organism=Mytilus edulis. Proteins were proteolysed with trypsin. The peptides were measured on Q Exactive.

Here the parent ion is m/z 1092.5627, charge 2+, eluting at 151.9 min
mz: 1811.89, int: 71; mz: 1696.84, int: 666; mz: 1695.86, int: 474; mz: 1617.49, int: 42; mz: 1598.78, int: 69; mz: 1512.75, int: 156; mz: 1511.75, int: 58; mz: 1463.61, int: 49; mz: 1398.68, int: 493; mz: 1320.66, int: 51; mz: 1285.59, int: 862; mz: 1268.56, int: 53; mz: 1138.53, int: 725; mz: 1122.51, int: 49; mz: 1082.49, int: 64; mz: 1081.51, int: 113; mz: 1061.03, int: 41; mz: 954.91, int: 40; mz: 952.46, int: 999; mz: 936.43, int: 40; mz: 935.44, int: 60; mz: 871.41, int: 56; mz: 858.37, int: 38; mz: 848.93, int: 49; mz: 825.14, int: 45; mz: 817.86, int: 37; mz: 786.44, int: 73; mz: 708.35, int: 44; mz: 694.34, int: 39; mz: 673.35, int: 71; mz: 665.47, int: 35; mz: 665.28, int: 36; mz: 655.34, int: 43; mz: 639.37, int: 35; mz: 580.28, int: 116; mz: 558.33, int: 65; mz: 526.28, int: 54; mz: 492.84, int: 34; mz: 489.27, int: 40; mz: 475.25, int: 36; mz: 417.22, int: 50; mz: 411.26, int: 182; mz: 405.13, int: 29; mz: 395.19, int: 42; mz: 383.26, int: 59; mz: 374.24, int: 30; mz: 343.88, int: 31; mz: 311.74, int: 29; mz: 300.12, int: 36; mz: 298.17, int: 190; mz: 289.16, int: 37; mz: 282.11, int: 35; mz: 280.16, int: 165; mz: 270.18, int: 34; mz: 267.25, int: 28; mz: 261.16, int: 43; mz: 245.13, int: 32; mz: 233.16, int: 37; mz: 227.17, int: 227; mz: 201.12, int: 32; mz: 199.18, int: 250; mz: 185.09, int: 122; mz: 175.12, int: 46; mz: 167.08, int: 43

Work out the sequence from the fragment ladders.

Since the precursor at m/z 1092.5627 has charge 2+, its neutral mass is 2183.111 Da.

y ladder (C-terminus first), start = water + proton (19.018):
y1 175.12: +156.10 = R
y2 289.16: +114.04 = N
y3 417.22: +128.06 = Q
y4 580.28: +163.06 = Y
y5 708.35: +128.07 = Q
y7 952.46: +244.11 = possibly F + P, or L/I + M (order not shown)
y8 1081.51: +129.05 = E
y9 1138.53: +57.02 = G
y10 1285.59: +147.06 = F
y11 1398.68: +113.09 = L/I
y12 1511.75: +113.07 = L/I
y13 1598.78: +87.03 = S
Last y ion to MH+: 585.34 = a gap, not read here

b series | from N-terminus | start H+ (1.007):
b2 227.17: +226.16 = possibly L/I + L/I
b3 374.24: +147.07 = F
b4 489.27: +115.03 = D
b6 673.35: +184.08 = possibly P + S (order not shown)
b7 786.44: +113.09 = L/I

The complement of y 1598.78 lies 97.08 from b 489.27: P

Result: <226.16>FDPSLLFGE<244.11>QYQNR, incomplete where a mass is shown. Leu and Ile weigh the same, so both are written L.

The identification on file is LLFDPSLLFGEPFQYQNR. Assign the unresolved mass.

Gap 226.16 -> LL (226.168)
Gap 244.11 -> PF (244.121)
Total: 2183.105 Da calculated, 2183.111 Da from the precursor.

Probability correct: 0.99
Assigned peaks:
y7 952.46
y10 1285.59
y9 1138.53
y11 1398.68
y14 1695.86
a2 199.18
b2 227.17
int(PSL) 298.17
int(PSLL) 411.26
int(PSL-H2O) 280.16
int(PS) 185.09
y4 580.28
y8 1081.51
b7 786.44
b6 673.35
y13 1598.78
int(PSLLF) 558.33
y7-NH3 935.44
y12 1511.75
y10-NH3 1268.56
y3 417.22
y1 175.12
y5 708.35
int(PS-H2O) 167.08
b6-H2O 655.34
int(LF) 261.16
b4 489.27
int(LF-CO) 233.16
y2 289.16
int(DPS) 300.12
int(DPS-H2O) 282.11
int(PF) 245.13
int(SL) 201.12
b3 374.24